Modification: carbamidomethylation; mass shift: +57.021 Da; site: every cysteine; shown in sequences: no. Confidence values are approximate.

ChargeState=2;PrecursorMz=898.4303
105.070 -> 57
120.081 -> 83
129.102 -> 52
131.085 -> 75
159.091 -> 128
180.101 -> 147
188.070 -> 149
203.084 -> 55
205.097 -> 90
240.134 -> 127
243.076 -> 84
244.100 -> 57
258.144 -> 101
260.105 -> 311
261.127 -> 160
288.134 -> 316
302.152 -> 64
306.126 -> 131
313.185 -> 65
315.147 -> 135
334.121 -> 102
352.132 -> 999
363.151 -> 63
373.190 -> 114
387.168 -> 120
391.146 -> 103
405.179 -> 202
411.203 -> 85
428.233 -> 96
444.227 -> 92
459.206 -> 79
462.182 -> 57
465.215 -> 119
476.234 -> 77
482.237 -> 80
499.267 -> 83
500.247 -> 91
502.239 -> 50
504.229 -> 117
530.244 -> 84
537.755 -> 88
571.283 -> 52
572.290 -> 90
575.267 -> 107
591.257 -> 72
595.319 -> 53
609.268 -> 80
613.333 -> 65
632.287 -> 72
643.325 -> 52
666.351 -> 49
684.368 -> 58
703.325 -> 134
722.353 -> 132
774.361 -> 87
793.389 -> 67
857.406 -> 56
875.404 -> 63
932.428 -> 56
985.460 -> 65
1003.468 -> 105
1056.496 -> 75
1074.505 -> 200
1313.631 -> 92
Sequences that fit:
1. AMGMLAGAATGAALGSLM(ox)W - 99%
Modified residues: oxidation on M18; Elemental formula: C77H126N20O23S3; Precursor mass error: -0.4 ppm; Explained intensity: 67%; Species: Homo sapiens; Observed mass: 1794.846 Da
Annotated peaks:
159.091 → immonium W
203.084 → b2
205.097 → y1
240.134 → int(LGS-H2O)
258.144 → int(LGS)
260.105 → b3
261.127 → int(LM(ox))
288.134 → y2-CH4SO
302.152 → int(GML)
313.185 → int(LAGA)
334.121 → y2-H2O
352.132 → y2
363.151 → a4
373.190 → int(GMLA)
391.146 → b4
405.179 → int(GSLM(ox))
465.215 → y3
476.234 → a5
504.229 → b5
575.267 → b6
591.257 → y5-H2O
609.268 → y5
632.287 → b7
703.325 → b8
722.353 → y6
774.361 → b9
793.389 → y7
857.406 → b10-H2O
875.404 → b10
932.428 → b11
985.460 → b12-H2O
1003.468 → b12
1056.496 → b13-H2O
1074.505 → b13
1313.631 → b16-H2O

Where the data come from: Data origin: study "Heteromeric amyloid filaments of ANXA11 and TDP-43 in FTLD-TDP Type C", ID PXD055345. The origin of the sample is Homo sapiens. Conditions of this sample: material: prefrontal cortex, sarkosyl-insoluble filament extract; clinical group: FTLD-TDP type C; extract: sarkosyl-insoluble, chymotrypsin digest; fraction: 5. The digestion used chymotrypsin. Measured on Q Exactive Plus (HCD).